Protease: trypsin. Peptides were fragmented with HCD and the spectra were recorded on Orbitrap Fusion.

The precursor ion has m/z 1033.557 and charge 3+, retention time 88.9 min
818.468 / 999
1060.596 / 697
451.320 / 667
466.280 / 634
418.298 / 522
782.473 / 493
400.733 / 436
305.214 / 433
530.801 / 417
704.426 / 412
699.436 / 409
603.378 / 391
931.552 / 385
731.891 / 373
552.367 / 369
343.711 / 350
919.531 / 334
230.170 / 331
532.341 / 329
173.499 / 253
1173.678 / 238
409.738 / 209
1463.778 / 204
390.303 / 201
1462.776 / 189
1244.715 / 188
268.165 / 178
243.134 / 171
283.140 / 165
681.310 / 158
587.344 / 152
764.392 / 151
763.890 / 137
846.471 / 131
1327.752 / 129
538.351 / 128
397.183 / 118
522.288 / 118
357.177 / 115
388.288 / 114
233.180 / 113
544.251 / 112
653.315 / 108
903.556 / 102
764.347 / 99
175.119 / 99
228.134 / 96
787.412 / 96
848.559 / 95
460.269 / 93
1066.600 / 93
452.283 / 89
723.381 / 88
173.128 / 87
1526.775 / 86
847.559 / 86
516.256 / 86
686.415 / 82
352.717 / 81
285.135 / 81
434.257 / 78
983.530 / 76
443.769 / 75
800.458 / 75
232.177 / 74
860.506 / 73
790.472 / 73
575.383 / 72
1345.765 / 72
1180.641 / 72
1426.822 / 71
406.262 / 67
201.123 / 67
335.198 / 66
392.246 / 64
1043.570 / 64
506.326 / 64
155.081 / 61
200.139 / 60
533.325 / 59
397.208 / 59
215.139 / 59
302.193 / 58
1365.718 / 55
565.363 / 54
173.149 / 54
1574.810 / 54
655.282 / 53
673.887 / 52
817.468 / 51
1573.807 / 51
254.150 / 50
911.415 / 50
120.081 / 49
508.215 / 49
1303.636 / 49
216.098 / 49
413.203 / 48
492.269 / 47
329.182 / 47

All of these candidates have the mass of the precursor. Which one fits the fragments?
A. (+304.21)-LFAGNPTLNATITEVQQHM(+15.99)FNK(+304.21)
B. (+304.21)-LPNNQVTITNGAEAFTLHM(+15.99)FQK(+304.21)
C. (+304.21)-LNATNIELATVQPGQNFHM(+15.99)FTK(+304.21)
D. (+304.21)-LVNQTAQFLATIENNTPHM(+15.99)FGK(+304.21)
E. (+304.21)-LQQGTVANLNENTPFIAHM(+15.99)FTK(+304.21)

Choice C, (+304.21)-LNATNIELATVQPGQNFHM(+15.99)FTK(+304.21). In terms of matched b and y ions, the counts are 3 for A, 2 for B, 18 for C, 4 for D and 8 for E.

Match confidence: firm
Assignments: Imm-F at 120.081, internal PG at 155.081, internal TV-CO at 173.128, internal NI-CO at 200.139, internal TV at 201.123, internal IE-CO at 215.139, internal TN at 216.098, internal NI at 228.134, internal IE at 243.134, internal QPG at 283.140, internal FH at 285.135, cleaved tag at 305.214, internal TNI at 329.182, internal NIE at 357.177, a1 at 390.303, internal PGQN at 397.183, b1 at 418.298, y1 at 451.320, y5-CH4SO^2 at 460.269, y5^2 at 492.269, b2 at 532.341, internal PGQNF at 544.251, y2 at 552.367, a3 at 575.383, b3 at 603.378, internal PGQNFH at 681.310, b4-H2O at 686.415, y3 at 699.436, b4 at 704.426, y10-CH4SO^2 at 731.891, y10^2 at 763.890, y10^2 M+1 at 764.392, y4-CH4SO at 782.473, a5 at 790.472, b5-H2O at 800.458, b5 at 818.468, y4 at 846.471, a6 at 903.556, y5-CH4SO at 919.531, b6 at 931.552, y5 at 983.530, b7-NH3 at 1043.570, b7 at 1060.596, y6-CH4SO at 1066.600, b8 at 1173.678, y7-CH4SO at 1180.641, b9 at 1244.715, b10-H2O at 1327.752, b10 at 1345.765, y9-CH4SO at 1365.718, b11-H2O at 1426.822, y10-CH4SO at 1462.776, y10-CH4SO M+1 at 1463.778, y10 at 1526.775